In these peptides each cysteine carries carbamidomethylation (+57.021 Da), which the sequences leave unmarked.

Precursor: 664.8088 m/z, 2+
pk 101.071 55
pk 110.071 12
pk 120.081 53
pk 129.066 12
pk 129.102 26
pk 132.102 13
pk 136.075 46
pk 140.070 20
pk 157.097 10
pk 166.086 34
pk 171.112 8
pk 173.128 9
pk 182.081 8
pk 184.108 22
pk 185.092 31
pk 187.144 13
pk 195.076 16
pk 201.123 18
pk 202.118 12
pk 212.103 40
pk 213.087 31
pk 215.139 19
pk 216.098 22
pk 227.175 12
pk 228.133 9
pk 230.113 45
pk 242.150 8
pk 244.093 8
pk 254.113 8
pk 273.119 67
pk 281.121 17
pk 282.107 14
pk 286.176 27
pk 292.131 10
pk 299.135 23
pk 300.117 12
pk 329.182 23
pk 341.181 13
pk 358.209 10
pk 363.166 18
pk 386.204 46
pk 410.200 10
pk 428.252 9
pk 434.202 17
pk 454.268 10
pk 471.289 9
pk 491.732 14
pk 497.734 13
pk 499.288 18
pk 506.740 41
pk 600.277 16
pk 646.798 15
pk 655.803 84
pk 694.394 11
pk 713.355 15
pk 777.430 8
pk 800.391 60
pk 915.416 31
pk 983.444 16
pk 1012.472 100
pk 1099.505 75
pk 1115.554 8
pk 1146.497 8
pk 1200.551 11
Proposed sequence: QTSPDSLRDYF
Est. probability: 99%
PTMs: none
Matched intensity: 60%
Backbone bonds with an ion: 8 of 10
Source protein: RNA-binding protein Musashi homolog 2 (MSI2, Q96DH6)
Protein positions: 31-41
Taxon: Homo sapiens
Measured neutral mass: 1327.603 Da
Identified fragments: 101.071 (a1), 120.081 (Imm-F), 136.075 (Imm-Y), 157.097 (SP-CO internal), 166.086 (y1), 173.128 (SL-CO internal), 185.092 (SP internal), 201.123 (SL internal), 202.118 (a2), 212.103 (b2-H2O), 213.087 (b2-NH3), 230.113 (b2), 299.135 (b3-H2O), 300.117 (b3-NH3), 491.732 (b9-H2O++), 497.734 (y8-H2O++), 506.740 (y8++), 600.277 (y4), 655.803 (prec-H2O++), 713.355 (y5), 800.391 (y6), 915.416 (y7), 983.444 (b9-NH3), 1012.472 (y8), 1099.505 (y9), 1146.497 (b10-NH3), 1200.551 (y10)

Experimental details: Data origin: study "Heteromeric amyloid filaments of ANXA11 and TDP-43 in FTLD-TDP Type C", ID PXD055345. The biological source of the sample is Homo sapiens. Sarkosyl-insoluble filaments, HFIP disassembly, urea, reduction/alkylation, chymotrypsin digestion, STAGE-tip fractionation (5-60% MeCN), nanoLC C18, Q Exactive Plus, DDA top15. Conditions of this sample: material: prefrontal cortex, sarkosyl-insoluble filament extract; clinical group: FTLD-TDP type C; extract: sarkosyl-insoluble, chymotrypsin digest; fraction: 2. Digestion of the proteins employed chymotrypsin. Mass spectrometer: Q Exactive Plus. Fragmentation method: HCD.